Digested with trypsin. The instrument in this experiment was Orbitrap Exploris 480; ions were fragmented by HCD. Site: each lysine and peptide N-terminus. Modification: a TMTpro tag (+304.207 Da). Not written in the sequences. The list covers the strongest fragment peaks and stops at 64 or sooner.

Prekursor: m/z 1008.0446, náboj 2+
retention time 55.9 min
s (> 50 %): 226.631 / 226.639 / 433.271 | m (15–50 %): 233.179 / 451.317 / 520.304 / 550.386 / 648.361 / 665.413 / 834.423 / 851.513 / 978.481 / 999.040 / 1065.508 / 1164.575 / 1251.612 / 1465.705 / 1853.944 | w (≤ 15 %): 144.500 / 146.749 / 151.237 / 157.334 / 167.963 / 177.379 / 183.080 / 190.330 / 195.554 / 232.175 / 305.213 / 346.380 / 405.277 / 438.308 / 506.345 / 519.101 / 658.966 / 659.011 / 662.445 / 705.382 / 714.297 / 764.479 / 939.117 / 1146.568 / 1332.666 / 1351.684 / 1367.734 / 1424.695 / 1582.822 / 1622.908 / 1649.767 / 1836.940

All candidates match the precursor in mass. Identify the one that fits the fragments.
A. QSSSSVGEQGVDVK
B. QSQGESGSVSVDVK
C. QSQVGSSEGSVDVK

Result: B, QSQGESGSVSVDVK.

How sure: high
Peaks accounted for: 305.213: tag ion, 405.277: a1, 433.271: b1, 451.317: y1, 520.304: b2, 550.386: y2, 648.361: b3, 665.413: y3, 705.382: b4, 764.479: y4, 834.423: b5, 851.513: y5, 978.481: b7, 999.040: prec-H2O²⁺, 1065.508: b8, 1146.568: b9-H2O, 1164.575: b9, 1251.612: b10, 1332.666: b11-H2O, 1367.734: y11, 1465.705: b12, 1582.822: y13